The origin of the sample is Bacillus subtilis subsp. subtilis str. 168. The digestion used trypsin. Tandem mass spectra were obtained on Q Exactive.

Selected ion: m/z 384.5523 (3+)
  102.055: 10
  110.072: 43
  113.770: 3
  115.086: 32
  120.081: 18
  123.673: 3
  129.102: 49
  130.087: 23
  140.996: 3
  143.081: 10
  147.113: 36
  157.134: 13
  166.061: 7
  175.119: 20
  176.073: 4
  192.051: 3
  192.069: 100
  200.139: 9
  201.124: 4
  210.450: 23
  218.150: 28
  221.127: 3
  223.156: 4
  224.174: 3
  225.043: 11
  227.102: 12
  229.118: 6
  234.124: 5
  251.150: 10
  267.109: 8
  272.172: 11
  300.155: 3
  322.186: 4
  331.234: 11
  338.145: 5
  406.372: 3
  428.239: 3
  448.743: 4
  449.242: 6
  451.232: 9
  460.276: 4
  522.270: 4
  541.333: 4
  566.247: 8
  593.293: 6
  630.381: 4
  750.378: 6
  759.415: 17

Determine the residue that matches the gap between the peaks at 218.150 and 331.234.
For a gap of 113.084, the match is leucine or isoleucine (L/I), with residue mass 113.084.

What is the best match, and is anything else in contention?
1. AAIHEAVEIAK - 0.99

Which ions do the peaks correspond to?
129.102 -> y1-H2O | 110.072 -> immonium H | 147.113 -> y1 | 115.086 -> a2 | 218.150 -> y2 | 130.087 -> y1-NH3 | 759.415 -> y7 | 331.234 -> y3 | 102.055 -> immonium E | 143.081 -> b2 | 451.232 -> int AIHE | 200.139 -> y2-H2O | 338.145 -> int HEA | 460.276 -> y4 | 448.743 -> y8^2 | 201.124 -> y2-NH3 | 541.333 -> y5-H2O | 522.270 -> b5 | 630.381 -> y6 | 322.186 -> int AIH | 300.155 -> int EAV